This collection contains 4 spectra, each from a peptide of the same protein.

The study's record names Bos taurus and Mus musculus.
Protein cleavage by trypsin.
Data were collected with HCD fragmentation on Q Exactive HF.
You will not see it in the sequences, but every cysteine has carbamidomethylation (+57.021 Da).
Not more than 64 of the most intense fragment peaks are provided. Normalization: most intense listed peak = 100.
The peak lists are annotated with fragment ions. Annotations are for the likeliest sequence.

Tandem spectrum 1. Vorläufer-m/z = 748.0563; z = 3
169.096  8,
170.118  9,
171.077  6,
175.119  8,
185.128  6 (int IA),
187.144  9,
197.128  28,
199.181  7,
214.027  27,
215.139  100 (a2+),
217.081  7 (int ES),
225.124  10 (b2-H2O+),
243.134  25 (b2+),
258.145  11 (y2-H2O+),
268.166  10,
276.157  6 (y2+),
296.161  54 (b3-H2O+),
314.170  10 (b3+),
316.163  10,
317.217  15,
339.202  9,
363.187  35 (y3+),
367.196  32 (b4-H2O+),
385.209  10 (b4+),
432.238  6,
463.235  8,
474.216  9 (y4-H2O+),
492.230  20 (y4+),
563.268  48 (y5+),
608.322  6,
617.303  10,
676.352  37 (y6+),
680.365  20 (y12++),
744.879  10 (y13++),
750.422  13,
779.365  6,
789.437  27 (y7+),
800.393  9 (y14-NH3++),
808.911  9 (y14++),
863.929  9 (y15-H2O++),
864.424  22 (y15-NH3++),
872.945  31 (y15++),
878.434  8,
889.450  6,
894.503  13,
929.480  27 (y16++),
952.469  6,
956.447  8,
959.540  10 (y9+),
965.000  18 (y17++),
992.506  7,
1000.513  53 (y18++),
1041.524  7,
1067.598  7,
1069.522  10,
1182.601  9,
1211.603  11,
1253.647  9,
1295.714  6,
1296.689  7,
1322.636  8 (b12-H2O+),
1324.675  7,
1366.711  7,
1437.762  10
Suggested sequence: EIAALQQERDEGLLLAESEK
ID confidence: confident

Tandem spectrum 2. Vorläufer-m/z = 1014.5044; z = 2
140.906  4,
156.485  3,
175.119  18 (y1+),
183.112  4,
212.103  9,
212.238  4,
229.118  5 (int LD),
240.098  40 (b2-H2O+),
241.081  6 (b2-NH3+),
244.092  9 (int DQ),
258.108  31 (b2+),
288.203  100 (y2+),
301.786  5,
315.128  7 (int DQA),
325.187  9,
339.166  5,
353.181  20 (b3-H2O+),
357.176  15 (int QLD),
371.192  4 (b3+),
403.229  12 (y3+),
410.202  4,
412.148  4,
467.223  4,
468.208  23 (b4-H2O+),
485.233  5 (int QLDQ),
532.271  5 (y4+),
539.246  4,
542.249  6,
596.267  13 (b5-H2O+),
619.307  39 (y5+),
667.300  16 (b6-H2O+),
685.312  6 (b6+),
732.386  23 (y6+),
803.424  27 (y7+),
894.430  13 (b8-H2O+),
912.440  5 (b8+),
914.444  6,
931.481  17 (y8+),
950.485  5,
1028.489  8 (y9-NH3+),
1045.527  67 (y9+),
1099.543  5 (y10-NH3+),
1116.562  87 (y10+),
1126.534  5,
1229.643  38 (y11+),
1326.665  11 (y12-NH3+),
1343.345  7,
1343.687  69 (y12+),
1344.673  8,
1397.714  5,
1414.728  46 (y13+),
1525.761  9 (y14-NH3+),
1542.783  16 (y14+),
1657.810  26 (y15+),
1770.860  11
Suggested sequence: EQLDQANLANQALSEDIR
ID confidence: confident

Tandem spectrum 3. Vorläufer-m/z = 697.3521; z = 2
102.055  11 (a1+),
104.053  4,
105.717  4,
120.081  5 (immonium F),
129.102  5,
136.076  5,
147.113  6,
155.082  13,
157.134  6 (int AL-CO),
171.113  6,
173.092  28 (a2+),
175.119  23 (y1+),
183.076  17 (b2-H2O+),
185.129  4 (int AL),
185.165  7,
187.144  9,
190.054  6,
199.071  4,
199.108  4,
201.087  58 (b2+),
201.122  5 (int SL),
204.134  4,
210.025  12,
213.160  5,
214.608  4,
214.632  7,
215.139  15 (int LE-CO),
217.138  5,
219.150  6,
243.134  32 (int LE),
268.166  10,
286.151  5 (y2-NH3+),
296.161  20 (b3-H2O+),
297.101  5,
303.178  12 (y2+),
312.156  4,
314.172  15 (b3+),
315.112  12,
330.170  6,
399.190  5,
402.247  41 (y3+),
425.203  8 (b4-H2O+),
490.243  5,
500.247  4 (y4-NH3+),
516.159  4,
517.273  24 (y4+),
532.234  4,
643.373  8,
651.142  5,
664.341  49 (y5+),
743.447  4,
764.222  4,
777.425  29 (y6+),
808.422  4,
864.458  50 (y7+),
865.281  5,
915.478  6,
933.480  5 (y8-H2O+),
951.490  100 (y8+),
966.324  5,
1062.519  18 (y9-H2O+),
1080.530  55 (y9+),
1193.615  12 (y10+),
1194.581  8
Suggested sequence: EALESSLFDVQR
ID confidence: confident

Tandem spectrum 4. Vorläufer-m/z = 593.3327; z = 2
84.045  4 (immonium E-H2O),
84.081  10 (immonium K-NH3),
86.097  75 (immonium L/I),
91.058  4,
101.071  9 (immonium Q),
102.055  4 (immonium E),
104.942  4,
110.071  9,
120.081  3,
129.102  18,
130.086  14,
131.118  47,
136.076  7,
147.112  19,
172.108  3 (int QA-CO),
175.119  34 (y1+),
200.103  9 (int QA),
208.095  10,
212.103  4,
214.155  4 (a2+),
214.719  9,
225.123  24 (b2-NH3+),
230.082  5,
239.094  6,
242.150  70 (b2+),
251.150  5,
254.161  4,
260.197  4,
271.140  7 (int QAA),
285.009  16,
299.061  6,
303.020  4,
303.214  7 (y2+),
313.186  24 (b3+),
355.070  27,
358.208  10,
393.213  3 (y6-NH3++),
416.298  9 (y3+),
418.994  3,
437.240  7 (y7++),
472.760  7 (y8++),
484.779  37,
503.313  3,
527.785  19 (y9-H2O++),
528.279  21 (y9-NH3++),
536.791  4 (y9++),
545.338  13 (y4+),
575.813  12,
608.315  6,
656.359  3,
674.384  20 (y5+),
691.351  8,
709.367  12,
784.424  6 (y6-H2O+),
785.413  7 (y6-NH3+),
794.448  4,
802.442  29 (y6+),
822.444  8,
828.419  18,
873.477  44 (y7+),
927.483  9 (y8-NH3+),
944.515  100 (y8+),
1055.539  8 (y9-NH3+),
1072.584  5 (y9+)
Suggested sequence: LQAAQEELKR
ID confidence: confident

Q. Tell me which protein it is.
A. Rootletin (Crocc, Q8CJ40, Mus musculus).